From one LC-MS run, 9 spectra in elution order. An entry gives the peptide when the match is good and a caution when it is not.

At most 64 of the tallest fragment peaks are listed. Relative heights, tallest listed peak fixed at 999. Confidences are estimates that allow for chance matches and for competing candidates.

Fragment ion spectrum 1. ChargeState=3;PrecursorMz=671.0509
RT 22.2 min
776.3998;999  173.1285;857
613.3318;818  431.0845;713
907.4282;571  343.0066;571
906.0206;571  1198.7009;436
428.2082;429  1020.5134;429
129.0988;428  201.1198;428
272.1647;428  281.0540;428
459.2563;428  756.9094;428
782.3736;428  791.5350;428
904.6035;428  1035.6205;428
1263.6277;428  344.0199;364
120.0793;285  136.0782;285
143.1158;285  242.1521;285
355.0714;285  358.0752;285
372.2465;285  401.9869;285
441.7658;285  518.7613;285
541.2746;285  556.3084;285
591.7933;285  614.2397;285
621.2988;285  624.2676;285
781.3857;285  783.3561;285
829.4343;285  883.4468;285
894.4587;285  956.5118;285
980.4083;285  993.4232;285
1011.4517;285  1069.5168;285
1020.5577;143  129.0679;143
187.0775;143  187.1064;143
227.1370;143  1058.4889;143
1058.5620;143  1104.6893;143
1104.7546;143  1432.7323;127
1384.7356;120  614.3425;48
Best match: SIGIKPPKGILMYGPPGTGK
Assignment confidence: 90%
Elemental formula: C93H155N23O24S
Bonds covered: 8 of 19
Peaks accounted for: 136.0782 = imm(Y), 173.1285 = a2, 187.1064 = y2-NH3, 201.1198 = b2, 459.2563 = y5, 556.3084 = y6, 613.3318 = y7, 756.9094 = y15++, 776.3998 = y8, 906.0206 = y18++, 907.4282 = y9, 1020.5134 = y10

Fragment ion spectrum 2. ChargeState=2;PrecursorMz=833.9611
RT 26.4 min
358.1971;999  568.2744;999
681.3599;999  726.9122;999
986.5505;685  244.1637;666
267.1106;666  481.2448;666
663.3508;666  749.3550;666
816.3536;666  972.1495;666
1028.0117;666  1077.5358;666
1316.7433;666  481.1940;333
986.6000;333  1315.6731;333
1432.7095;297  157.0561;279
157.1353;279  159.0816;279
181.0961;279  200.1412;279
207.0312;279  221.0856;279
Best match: TLHESLMLVTALNPK
Assignment confidence: 90%
Elemental formula: C74H127N19O22S
Bonds covered: 4 of 14
Peaks accounted for: 244.1637 = y2, 481.2448 = b4, 568.2744 = b5, 663.3508 = b6-H2O, 681.3599 = b6

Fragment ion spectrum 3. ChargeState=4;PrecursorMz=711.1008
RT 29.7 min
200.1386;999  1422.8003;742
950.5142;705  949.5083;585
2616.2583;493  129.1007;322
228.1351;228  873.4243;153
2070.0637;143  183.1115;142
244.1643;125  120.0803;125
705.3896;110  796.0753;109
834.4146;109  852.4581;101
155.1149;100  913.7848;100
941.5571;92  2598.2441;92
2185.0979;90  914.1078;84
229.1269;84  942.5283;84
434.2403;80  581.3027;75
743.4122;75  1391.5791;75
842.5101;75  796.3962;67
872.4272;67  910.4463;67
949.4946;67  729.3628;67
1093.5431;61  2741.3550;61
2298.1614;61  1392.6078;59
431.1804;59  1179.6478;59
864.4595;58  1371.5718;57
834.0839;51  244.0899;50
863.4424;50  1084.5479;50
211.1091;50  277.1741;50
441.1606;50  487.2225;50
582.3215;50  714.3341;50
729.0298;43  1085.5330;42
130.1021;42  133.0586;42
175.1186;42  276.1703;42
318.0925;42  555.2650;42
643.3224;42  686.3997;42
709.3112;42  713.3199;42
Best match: NLDDSIDSEKLEEEFKPFGTITSAR
Assignment confidence: 90%
Elemental formula: C123H193N31O46
Bonds covered: 6 of 24
Peaks accounted for: 120.0803 = imm(F), 175.1186 = y1, 200.1386 = a2, 211.1091 = b2-NH3, 228.1351 = b2, 229.1269 = y2-NH3, 318.0925 = internal DDS, 431.1804 = internal LDDS, 434.2403 = y4, 441.1606 = b4-NH3, 705.3896 = y7, 852.4581 = y8, 949.5083 = y9, 950.5142 = y9 13C

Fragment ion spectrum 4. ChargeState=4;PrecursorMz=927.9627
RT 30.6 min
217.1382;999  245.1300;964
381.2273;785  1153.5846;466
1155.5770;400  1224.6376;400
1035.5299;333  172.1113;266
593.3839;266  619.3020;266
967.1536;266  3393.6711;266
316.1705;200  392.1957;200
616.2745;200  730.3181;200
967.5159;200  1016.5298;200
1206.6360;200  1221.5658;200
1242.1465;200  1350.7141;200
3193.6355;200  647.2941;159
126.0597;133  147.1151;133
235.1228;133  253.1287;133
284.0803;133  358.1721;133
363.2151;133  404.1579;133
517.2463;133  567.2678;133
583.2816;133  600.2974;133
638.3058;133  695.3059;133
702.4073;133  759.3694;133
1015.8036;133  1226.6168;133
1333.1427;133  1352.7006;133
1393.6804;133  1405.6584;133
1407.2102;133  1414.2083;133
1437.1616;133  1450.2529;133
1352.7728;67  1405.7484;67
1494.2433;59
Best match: MLASNFFAQSEALMVGKSESEVKAEGTTGDLVPHK
Assignment confidence: 90%
Elemental formula: C161H258N42O54S2
Bonds covered: 13 of 34
Peaks accounted for: 147.1151 = y1, 217.1382 = a2, 245.1300 = b2, 316.1705 = b3, 363.2151 = y3-H2O, 381.2273 = y3, 517.2463 = b5, 593.3839 = y5, 647.2941 = b6-NH3, 967.5159 = y9, 1153.5846 = y11, 1155.5770 = y33+++, 1206.6360 = y23++, 1224.6376 = y12, 1242.1465 = y24++, 1352.7006 = y13, 1414.2083 = y27++, 3393.6711 = y32

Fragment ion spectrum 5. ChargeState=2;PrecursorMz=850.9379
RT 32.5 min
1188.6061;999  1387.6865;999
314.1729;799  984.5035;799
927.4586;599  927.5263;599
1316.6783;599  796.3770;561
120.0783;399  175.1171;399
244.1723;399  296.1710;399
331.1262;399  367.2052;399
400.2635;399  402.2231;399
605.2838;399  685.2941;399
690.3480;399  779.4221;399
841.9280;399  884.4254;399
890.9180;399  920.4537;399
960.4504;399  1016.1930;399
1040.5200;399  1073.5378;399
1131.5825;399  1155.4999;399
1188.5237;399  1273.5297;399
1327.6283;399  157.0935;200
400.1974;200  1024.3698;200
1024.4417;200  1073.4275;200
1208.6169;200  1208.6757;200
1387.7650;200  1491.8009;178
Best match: EAIAQGFGPYFYLPK
Assignment confidence: 90%
Elemental formula: C84H117N17O21
Bonds covered: 5 of 14
Peaks accounted for: 120.0783 = imm(F), 314.1729 = b3, 841.9280 = parent-H2O++, 984.5035 = y8, 1131.5825 = y9, 1188.6061 = y10, 1316.6783 = y11, 1387.6865 = y12

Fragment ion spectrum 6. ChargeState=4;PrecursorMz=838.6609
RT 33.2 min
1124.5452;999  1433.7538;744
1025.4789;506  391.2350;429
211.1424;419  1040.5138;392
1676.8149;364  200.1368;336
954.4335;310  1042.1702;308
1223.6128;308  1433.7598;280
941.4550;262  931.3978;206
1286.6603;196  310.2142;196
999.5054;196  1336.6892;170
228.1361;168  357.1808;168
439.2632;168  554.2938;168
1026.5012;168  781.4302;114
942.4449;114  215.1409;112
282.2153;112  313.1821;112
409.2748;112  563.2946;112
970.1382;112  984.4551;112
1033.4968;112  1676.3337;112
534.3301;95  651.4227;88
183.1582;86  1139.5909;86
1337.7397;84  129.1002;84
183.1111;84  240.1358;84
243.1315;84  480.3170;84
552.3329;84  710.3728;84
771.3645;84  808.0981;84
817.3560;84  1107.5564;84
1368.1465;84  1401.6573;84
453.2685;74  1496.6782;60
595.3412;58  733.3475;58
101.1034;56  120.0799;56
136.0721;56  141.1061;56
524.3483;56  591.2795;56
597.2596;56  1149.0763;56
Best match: NLESDEKDLHDQGIEKVDFVVC[+57.0215]NLYPFK
Assignment confidence: 90%
Elemental formula: C149H227N37O49S
Bonds covered: 12 of 27
Peaks accounted for: 120.0799 = imm(F), 200.1368 = a2, 228.1361 = b2, 357.1808 = b3, 391.2350 = y3, 554.2938 = y4, 591.2795 = b10++, 771.3645 = b20+++, 781.4302 = y6, 931.3978 = b8, 941.4550 = y7, 970.1382 = y24+++, 1033.4968 = b18++, 1040.5138 = y8, 1042.1702 = y26+++, 1139.5909 = y9, 1286.6603 = y10

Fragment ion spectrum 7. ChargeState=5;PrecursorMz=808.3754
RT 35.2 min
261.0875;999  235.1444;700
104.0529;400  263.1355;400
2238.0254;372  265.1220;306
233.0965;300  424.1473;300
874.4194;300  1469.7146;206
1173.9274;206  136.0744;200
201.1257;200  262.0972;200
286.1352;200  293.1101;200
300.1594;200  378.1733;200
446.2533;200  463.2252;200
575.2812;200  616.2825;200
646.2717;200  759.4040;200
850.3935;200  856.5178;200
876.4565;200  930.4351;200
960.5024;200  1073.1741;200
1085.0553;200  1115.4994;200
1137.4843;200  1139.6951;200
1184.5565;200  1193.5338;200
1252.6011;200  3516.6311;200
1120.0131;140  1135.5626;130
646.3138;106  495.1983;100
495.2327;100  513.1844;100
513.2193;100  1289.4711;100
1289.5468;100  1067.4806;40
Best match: MEYVDALEWLNEHGIPNEDGEKFKFGDDIAEAAER
Assignment confidence: 90%
Elemental formula: C178H261N45O61S
Bonds covered: 10 of 34
Peaks accounted for: 104.0529 = imm(M), 136.0744 = imm(Y), 233.0965 = a2, 261.0875 = b2, 424.1473 = b3, 495.2327 = y9++, 575.2812 = y5, 646.3138 = y6, 759.4040 = y7, 874.4194 = y8, 1137.4843 = b9, 1193.5338 = y11, 2238.0254 = y20

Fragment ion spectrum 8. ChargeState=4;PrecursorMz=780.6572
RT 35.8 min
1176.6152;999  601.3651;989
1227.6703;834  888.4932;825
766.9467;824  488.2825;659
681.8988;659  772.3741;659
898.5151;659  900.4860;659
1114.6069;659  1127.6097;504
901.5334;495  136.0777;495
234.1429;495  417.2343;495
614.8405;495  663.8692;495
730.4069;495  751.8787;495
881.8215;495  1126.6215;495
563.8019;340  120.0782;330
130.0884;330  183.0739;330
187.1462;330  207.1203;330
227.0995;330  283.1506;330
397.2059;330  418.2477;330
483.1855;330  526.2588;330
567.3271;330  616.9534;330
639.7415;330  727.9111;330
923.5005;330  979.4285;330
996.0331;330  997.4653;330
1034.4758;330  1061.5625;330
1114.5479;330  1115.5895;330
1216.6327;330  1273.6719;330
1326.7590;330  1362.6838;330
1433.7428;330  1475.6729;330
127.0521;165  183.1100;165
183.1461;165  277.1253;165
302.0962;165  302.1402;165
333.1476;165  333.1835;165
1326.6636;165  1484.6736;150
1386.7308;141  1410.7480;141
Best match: LLYRVENPELVQYFGGDPEGLELALER
Assignment confidence: 90%
Elemental formula: C142H219N35O44
Bonds covered: 10 of 26
Peaks accounted for: 120.0782 = imm(F), 136.0777 = imm(Y), 397.2059 = internal PEGL, 488.2825 = y4, 563.8019 = y10++, 601.3651 = y5, 663.8692 = b11++, 727.9111 = b12++, 730.4069 = y6, 751.8787 = y14++, 888.4932 = b7, 1114.6069 = b9, 1126.6215 = y10, 1227.6703 = b10, 1326.7590 = b11

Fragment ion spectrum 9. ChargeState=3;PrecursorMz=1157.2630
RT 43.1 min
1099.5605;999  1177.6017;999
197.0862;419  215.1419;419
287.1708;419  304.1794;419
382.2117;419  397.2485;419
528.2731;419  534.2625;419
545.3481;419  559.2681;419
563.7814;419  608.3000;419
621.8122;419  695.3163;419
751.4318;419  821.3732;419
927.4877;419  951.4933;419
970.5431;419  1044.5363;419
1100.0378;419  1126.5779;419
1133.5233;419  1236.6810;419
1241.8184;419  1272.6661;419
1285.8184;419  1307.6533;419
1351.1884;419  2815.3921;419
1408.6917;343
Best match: LSQLNVNSIFGVPGDFNLSLLDKIYEVDGM[+15.9949]R
Assignment confidence: 60%
Peaks accounted for: 563.7814 = y9++, 1099.5605 = y19++, 1126.5779 = y9, 1177.6017 = y21++, 1236.6810 = b23++, 1307.6533 = y23++, 1351.1884 = y24++, 2815.3921 = y25

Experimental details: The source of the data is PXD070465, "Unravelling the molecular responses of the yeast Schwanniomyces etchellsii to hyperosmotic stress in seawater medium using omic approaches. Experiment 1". Protein digestion was performed with trypsin. Instrument for these spectra: TripleTOF 6600+.